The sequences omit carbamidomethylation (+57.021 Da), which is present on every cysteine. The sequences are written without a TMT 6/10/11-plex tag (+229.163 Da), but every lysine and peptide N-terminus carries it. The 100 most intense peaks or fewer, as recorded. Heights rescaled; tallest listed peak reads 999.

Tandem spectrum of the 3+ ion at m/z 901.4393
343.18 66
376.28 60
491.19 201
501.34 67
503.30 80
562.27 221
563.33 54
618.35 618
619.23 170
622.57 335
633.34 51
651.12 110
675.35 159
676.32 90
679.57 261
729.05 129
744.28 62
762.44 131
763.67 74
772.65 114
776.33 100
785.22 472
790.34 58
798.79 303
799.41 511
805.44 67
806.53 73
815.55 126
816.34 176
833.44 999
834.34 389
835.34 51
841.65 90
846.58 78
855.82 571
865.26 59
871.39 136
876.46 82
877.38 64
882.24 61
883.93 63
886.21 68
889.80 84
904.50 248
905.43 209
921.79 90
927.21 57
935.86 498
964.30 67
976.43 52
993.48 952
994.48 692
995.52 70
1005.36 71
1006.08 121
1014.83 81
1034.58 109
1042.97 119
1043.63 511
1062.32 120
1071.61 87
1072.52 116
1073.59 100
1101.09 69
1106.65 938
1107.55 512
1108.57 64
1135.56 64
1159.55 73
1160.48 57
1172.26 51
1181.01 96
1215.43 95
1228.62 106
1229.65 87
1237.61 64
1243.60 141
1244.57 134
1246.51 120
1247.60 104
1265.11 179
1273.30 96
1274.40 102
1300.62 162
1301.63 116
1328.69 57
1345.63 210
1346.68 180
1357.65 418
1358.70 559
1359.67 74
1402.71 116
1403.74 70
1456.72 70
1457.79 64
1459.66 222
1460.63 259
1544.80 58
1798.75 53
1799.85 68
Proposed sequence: LCDGSAAPASSVGGHLCGTLAGCVR [99%]
Precursor mass error: +0.9 ppm
Matched intensity: 64%
Bond coverage: 17 of 24
Protein: Integrator complex assembly factor BRAT1 (BRAT1, Q6PJG6)
Residues: 400-424
Species: Homo sapiens
Precursor neutral mass: 2701.296 Da
Peak assignments: b1 = 343.18, y4 = 491.19, b2 = 503.30, y5 = 562.27, y5 isotope = 563.33, b3 = 618.35, b3 isotope = 619.23, y11^2 = 622.57, y12^2 = 651.12, y6 or b4 = 675.35, y13^2 = 679.57, y14^2 = 729.05, b5-H2O = 744.28, b5 = 762.44, y15^2 = 772.65, y7 = 776.33, b15^2 = 798.79, a6 = 805.44, y8 or b6 = 833.44, b16-H2O^2 = 846.58, b16^2 = 855.82, a7 = 876.46, b7 = 904.50, y19^2 or b17^2 = 935.86, y9-NH3 = 976.43, y9 = 993.48, y9 isotope = 994.48, y21^2 or b19^2 = 1014.83, y22^2 = 1042.97, b9 = 1072.52, b9 isotope = 1073.59, y10 or b21^2 = 1106.65, b10 = 1159.55, b10 isotope = 1160.48, y24^2 = 1181.01, b23^2 = 1215.43, b11-H2O = 1228.62, b11-H2O isotope = 1229.65, y11 = 1243.60, y11 isotope = 1244.57, b11 = 1246.51, b11 isotope = 1247.60, y12 = 1300.62, y12 isotope = 1301.63, b12 = 1345.63, b12 isotope = 1346.68, y13 = 1357.65, b13 = 1402.71, b13 isotope = 1403.74, y14 = 1456.72, y14 isotope = 1457.79, b14 = 1459.66, y18 = 1798.75, y18 isotope = 1799.85

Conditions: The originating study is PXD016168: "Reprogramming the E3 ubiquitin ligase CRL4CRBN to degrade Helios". Species: Homo sapiens. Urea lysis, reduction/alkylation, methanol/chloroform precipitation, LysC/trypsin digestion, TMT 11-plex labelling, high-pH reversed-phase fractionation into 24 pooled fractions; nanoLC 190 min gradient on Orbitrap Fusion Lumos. Recorded for this sample: run type: fraction series; strain: Jurkat; material: cells; health: T-cell acute lymphoblastic leukemia cell line; time: 4 hours; tmt channels: vehicle (DMSO) x3, ALV1 1 µM, ALV2 1 µM; fraction: 7. Protein digestion was performed with trypsin. Instrument: Orbitrap Fusion Lumos, CID. Low-resolution MS/MS; allow 0.5 m/z on fragment masses.